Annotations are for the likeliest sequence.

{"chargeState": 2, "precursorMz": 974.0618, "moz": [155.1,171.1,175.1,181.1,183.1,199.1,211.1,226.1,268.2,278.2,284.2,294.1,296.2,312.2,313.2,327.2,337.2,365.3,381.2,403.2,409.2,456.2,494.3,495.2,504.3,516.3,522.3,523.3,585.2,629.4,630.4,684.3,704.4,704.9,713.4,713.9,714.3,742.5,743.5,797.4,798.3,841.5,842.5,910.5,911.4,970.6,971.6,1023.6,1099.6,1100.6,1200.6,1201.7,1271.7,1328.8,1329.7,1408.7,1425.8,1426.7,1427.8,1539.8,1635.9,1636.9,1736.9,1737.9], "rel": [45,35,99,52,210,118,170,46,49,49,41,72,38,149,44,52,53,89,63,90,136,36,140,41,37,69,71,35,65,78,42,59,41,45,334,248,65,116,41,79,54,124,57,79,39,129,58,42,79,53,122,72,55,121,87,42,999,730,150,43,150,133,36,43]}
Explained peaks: {"175.1": "y1", "183.1": "a2", "211.1": "b2", "284.2": "a3", "294.1": "b3-H2O", "312.2": "b3", "381.2": "a4", "403.2": "y3", "409.2": "b4", "494.3": "a5", "504.3": "b5-H2O", "516.3": "y4", "522.3": "b5", "629.4": "y5", "630.4": "y5 isotope", "704.4": "y13-H2O^2", "713.4": "y13^2", "742.5": "y6", "743.5": "y6 isotope", "841.5": "y7", "842.5": "y7 isotope", "970.6": "y8", "971.6": "y8 isotope", "1099.6": "y9", "1100.6": "y9 isotope", "1200.6": "y10", "1201.7": "y10 isotope", "1271.7": "y11", "1328.8": "y12", "1329.7": "y12 isotope", "1408.7": "y13-NH3", "1425.8": "y13", "1426.7": "y13 isotope", "1635.9": "y15", "1636.9": "y15 isotope", "1736.9": "y16", "1737.9": "y16 isotope"}
Peptide: LPTPIPGATEEVLLIIDR
Confidence: 99%
Formula: C89H151N21O27; Share of listed intensity explained: 74%; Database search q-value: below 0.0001; Precursor neutral mass: 1946.109 Da; Residues the ladder does not order: L1-P2, I16-D17

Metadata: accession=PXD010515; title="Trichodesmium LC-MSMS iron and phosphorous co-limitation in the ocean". In terms of species, the sample is from Trichodesmium erythraeum IMS101. Recorded for this sample: strain: IMS101. enzyme=trypsin. Note that the instrument was Orbitrap Fusion. Fragment masses are of low resolution, good to about 0.5 m/z.